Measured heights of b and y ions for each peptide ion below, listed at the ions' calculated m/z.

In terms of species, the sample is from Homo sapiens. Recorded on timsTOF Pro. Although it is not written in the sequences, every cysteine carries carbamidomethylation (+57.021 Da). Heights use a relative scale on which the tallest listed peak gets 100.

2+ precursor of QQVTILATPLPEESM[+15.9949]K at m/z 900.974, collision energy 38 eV
356.1928 = 100 [b3],
381.1802 = 39 [y3],
457.2405 = 85 [b4],
570.3246 = 81 [b5],
736.3182 = 66 [y6],
855.4935 = 20 [b8],
946.4550 = 61 [y8],
1047.5027 = 97 [y9],
1118.5398 = 9 [y10],
1231.6239 = 65 [y11]

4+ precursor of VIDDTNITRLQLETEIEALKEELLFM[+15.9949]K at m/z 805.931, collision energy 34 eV
328.1867 = 65 [b3],
441.2166 = 21 [y3],
514.7722 = 24 [b9^2],
527.2861 = 92 [y8^2],
554.3007 = 52 [y4],
691.8856 = 47 [b12^2],
740.4100 = 30 [y12^2],
804.9313 = 43 [y13^2],
806.9307 = 100 [b14^2],
855.4551 = 77 [y14^2],
925.4699 = 64 [y7]

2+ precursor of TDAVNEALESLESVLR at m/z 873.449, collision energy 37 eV
217.0819 = 71 [b2],
288.1190 = 94 [b3],
288.2030 = 49 [y2],
387.1874 = 95 [b4],
387.2714 = 37 [y3],
474.3035 = 60 [y4],
501.2303 = 77 [b5],
603.3461 = 40 [y5],
630.2729 = 93 [b6],
701.3101 = 65 [b7],
716.4301 = 88 [y6],
803.4622 = 100 [y7],
814.3941 = 25 [b8],
932.5048 = 31 [y8],
943.4367 = 75 [b9],
1030.4688 = 16 [b10],
1045.5887 = 43 [y9],
1116.6259 = 47 [y10],
1245.6685 = 33 [y11],
1272.5955 = 27 [b12],
1359.7114 = 55 [y12]

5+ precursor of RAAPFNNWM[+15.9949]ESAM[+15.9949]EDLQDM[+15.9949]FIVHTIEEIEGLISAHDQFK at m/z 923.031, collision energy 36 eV
422.2398 = 61 [y3],
543.3038 = 28 [b5],
552.7558 = 77 [b9^2],
657.3467 = 100 [b6],
660.7932 = 75 [b11^2],
745.3628 = 16 [y6],
771.3896 = 27 [b7],
834.3507 = 62 [b14^2],
945.4789 = 53 [y8]

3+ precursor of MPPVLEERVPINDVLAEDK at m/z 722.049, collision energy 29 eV
425.2217 = 57 [b4],
508.7666 = 8 [y9^2],
526.2839 = 43 [b9^2],
557.2930 = 75 [y10^2],
575.3035 = 47 [y5],
667.3484 = 100 [b6],
745.8872 = 47 [b13^2],
903.4418 = 29 [y8],
919.9965 = 67 [y16^2],
968.5229 = 49 [y17^2],
1017.0493 = 68 [y18^2]

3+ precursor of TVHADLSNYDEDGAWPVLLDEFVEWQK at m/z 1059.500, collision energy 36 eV
461.2507 = 49 [y3],
590.2933 = 41 [y4],
744.8155 = 59 [b14^2],
751.8981 = 100 [y12^2],
837.8552 = 31 [b15^2],
844.9377 = 67 [y13^2],
992.4578 = 52 [b18^2],
1080.4996 = 14 [y8],
1193.5837 = 71 [y9],
1294.1030 = 85 [b23^2]

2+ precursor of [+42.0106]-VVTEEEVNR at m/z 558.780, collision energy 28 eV
342.2024 = 85 [b3],
471.2449 = 37 [b4],
517.2729 = 47 [y4],
646.3155 = 41 [y5],
729.3301 = 44 [b6],
775.3581 = 100 [y6],
942.4415 = 18 [b8]

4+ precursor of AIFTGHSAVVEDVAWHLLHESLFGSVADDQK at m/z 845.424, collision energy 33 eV
275.1714 = 11 [y2],
332.1969 = 20 [b3],
381.6851 = 17 [y7^2],
390.1983 = 37 [y3],
433.2445 = 7 [b4],
442.7349 = 14 [b9^2],
483.7300 = 27 [y9^2],
505.2253 = 24 [y4],
540.2720 = 27 [y10^2],
556.7904 = 23 [b11^2],
576.2624 = 45 [y5],
614.3038 = 20 [b12^2],
627.3250 = 18 [b6],
648.3093 = 21 [y12^2],
663.8381 = 34 [b13^2],
675.3308 = 23 [y6],
699.3566 = 22 [b14^2],
714.3569 = 21 [b7],
716.8388 = 30 [y13^2],
762.3629 = 43 [y7],
773.3808 = 13 [y14^2],
785.3940 = 25 [b8],
792.3963 = 27 [b15^2],
819.3843 = 100 [y8],
829.9229 = 8 [y15^2],
860.9257 = 3 [b16^2],
884.4625 = 22 [b9],
898.4523 = 19 [y16^2],
917.4678 = 15 [b17^2],
966.4527 = 33 [y9],
974.0098 = 23 [b18^2],
983.5309 = 15 [b10],
991.4919 = 33 [y17^2],
1027.0105 = 34 [y18^2],
1042.5393 = 17 [b19^2],
1076.5447 = 16 [y19^2],
1079.5367 = 17 [y10],
1112.5735 = 21 [b11],
1134.0582 = 9 [y20^2],
1150.5765 = 31 [b21^2],
1166.5688 = 20 [y11],
1207.1187 = 18 [b22^2],
1227.6005 = 20 [b12],
1248.1136 = 14 [y22^2],
1295.6113 = 7 [y12],
1297.6479 = 9 [y23^2],
1326.6688 = 5 [b13],
1397.7059 = 14 [b14],
1432.6703 = 9 [y13],
1545.7544 = 11 [y14]

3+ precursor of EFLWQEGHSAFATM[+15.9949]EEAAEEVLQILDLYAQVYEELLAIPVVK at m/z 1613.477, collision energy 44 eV
345.2496 = 17 [y3],
442.3024 = 100 [y4],
555.3865 = 39 [y5],
576.2817 = 8 [b4],
626.4236 = 26 [y6],
739.5076 = 9 [y7],
833.3828 = 3 [b6],
852.5917 = 10 [y8],
924.5295 = 4 [y16^2],
981.6343 = 6 [y9],
1027.4633 = 9 [b8],
1090.9651 = 11 [b19^2],
1110.6769 = 5 [y10],
1159.1564 = 12 [y20^2],
1205.0206 = 8 [b21^2],
1273.7402 = 7 [y11],
1325.5919 = 14 [b23^2],
1372.8086 = 6 [y12],
1438.6760 = 10 [b25^2],
1571.9043 = 6 [y14]